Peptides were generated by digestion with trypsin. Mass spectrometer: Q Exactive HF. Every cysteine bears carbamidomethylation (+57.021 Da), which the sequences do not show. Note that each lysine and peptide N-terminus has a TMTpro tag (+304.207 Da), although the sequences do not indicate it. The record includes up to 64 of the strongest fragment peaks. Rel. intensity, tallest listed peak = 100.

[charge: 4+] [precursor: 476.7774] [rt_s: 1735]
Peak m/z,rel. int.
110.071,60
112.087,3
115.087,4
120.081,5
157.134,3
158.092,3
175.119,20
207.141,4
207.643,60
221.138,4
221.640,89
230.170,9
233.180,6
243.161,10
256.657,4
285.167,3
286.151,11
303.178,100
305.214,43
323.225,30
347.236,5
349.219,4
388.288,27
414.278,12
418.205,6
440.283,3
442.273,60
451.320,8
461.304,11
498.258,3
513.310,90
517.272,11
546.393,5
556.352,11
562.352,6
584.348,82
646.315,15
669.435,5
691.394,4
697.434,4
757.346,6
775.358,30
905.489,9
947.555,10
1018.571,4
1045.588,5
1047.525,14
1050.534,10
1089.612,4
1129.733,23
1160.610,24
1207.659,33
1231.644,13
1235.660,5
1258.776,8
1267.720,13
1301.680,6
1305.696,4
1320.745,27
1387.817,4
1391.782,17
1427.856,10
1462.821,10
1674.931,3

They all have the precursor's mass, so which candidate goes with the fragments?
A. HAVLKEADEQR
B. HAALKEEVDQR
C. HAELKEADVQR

B: HAALKEEVDQR.

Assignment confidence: firm, 99%
Marked peaks: 303.178 [y2], 513.310 [b2], 221.640 [b1^2], 584.348 [b3], 442.273 [b1], 110.071 [immonium H], 305.214 [whole tag], 1207.659 [y7], 775.358 [y6], 1320.745 [y8], 1129.733 [b5], 175.119 [y1], 1391.782 [y9], 646.315 [y5], 414.278 [a1], 556.352 [a3], 286.151 [y2-NH3], 517.272 [y4], 1462.821 [y10], 1258.776 [b6], 418.205 [y3], 757.346 [y6-H2O], 562.352 [KE internal], 669.435 [a4], 546.393 [LK internal], 691.394 [KEE internal], 349.219 [b4^2], 1387.817 [b7], 697.434 [b4], 158.092 [y1-NH3], 285.167 [y2-H2O], 112.087 [immonium R-NH3]